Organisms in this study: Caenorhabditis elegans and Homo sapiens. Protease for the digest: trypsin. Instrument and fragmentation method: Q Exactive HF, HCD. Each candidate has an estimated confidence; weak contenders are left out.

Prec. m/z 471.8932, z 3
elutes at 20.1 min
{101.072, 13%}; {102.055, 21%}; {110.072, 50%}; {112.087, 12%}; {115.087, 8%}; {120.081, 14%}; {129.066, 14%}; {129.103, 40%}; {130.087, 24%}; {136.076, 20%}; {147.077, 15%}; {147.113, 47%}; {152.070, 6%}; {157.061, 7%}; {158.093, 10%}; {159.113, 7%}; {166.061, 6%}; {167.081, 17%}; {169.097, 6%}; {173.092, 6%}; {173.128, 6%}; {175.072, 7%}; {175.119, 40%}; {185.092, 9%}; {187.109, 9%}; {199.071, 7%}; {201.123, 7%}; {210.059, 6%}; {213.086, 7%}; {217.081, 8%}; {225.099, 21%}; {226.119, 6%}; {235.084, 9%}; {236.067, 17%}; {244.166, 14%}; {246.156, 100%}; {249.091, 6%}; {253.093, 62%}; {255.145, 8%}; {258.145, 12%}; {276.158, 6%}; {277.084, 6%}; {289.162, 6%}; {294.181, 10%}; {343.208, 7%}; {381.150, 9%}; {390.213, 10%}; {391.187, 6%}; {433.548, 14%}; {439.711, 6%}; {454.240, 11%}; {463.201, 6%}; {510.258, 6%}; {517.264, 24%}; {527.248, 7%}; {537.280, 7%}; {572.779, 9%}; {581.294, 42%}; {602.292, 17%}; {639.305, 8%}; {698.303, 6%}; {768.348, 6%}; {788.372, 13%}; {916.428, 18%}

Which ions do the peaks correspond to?
101.072 = Q immonium, 110.072 = H immonium, 112.087 = R-NH3 immonium, 120.081 = F immonium, 158.093 = y(1)-NH3, 167.081 = internal-PS-H2O, 175.119 = y(1), 185.092 = internal-PS, 225.099 = a(2), 235.084 = b(2)-H2O, 246.156 = y(2), 253.093 = b(2), 381.150 = b(3), 433.548 = y(11)(3+), 517.264 = y(9)(2+), 527.248 = b(9)(2+), 572.779 = y(10)-NH3(2+), 581.294 = y(10)(2+), 602.292 = y(6)

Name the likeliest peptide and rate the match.
DHQFQRPSGDAR (firm)